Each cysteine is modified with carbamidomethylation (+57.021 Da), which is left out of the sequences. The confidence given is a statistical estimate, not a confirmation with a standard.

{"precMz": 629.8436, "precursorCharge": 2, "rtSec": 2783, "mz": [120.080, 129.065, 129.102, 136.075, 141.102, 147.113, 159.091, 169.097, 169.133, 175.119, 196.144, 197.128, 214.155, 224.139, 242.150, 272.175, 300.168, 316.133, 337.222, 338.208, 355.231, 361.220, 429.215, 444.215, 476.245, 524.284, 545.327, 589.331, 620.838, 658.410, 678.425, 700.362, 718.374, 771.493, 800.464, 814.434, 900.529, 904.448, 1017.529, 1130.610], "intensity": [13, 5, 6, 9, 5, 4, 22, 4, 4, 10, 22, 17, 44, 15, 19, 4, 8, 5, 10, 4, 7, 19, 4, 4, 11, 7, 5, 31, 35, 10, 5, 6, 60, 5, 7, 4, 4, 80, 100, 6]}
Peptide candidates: {"QILWELDSVR": 0.99}
Monoisotopic mass: 1257.6717 Da; Mass error: +0.7 ppm; Explained intensity: 79%; Backbone bonds with an ion: 8 of 9; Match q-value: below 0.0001; Source protein: Tryptophan 2,3-dioxygenase (Tdo2, P48776); Position in protein: 85-94; Protein's organism: Mus musculus; Measured neutral mass: 1257.673 Da; Stretches of unproven order: S8-V9
Labelled peaks: 175.12 -> y1 | 361.22 -> y3 | 476.25 -> y4 | 589.33 -> y5 | 718.37 -> y6 | 904.45 -> y7 | 1017.53 -> y8 | 1130.61 -> y9 | 242.15 -> b2 | 355.23 -> b3 | 700.36 -> y6-H2O | 444.22 -> y7-NH3++ | 224.14 -> b2-H2O | 337.22 -> b3-H2O | 338.21 -> b3-NH3 | 524.28 -> b4-NH3 | 214.16 -> a2 | 620.84 -> precursor-H2O++ | 272.18 -> LW-CO internal | 300.17 -> LW internal | 429.22 -> LWE internal | 159.09 -> immonium W

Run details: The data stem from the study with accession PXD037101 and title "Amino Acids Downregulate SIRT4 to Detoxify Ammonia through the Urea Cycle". Sample origin: Mus musculus. The sample: material: liver; extract: carbamyl-lysine peptide immunoenrichment. Digestion: trypsin. Acquisition: HCD on Orbitrap Fusion Lumos.